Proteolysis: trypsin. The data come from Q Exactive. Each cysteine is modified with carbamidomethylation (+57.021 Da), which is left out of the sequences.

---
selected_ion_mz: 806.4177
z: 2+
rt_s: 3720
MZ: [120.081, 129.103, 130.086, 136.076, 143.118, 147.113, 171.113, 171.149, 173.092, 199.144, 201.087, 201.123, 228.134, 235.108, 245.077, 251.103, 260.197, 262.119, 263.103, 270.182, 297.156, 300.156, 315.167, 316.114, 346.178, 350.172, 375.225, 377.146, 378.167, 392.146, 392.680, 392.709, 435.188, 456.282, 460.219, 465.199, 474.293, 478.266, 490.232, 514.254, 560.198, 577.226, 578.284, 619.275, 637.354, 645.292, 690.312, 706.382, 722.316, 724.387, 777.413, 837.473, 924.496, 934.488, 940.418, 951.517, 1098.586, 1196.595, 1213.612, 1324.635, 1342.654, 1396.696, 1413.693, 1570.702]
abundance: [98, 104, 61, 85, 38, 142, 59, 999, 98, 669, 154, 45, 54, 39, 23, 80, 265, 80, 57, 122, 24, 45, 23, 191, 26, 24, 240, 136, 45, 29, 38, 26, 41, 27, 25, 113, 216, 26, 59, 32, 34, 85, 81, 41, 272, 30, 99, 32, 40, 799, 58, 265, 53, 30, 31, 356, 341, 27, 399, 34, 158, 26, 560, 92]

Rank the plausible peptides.
VVAEDFNISYVDLK (0.99)

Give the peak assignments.
mz,ion
147.113,y(1) +K
260.197,y(2) +L
375.225,y(3) +D
474.293,y(4) +V
637.354,y(5) +Y
724.387,y(6) +S
837.473,y(7) +I
951.517,y(8) +N
1098.586,y(9) +F
1213.612,y(10) +D
1342.654,y(11) +E
1413.693,y(12) +A
199.144,b(2) +VV
270.182,b(3) +A
514.254,b(5) +ED
129.103,y(1)-H2O
130.086,y(1)-NH3
456.282,y(4)-H2O
706.382,y(6)-H2O
934.488,y(8)-NH3
1196.595,y(10)-NH3
1324.635,y(11)-H2O
171.149,a(2)
143.118,int(VA-CO)
171.113,int(VA)
173.092,int(AE-CO)
201.087,int(AE)
201.123,int(IS)
228.134,int(NI)
235.108,int(DF-CO)
245.077,int(ED)
251.103,int(SY)
262.119,int(FN)
263.103,int(DF)
297.156,int(NIS-H2O)
300.156,int(VAE)
315.167,int(NIS)
316.114,int(AED)
350.172,int(SYV)
377.146,int(DFN)
378.167,int(YVD)
392.146,int(EDF)
465.199,int(SYVD)
490.232,int(DFNI)
120.081,imm F
136.076,imm Y

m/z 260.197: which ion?
m/z 260.197 corresponds to y(2), i.e. the last 2 residues (LK), charge 1+.

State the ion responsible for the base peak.
The identity of the m/z 171.149 peak is a(2): the first 2 residues (VV), charge 1+, minus CO.

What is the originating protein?
Chromosomal replication initiator protein DnaA (dnaA, A0A0B7GSL8, Treponema phagedenis), residues 377 to 390.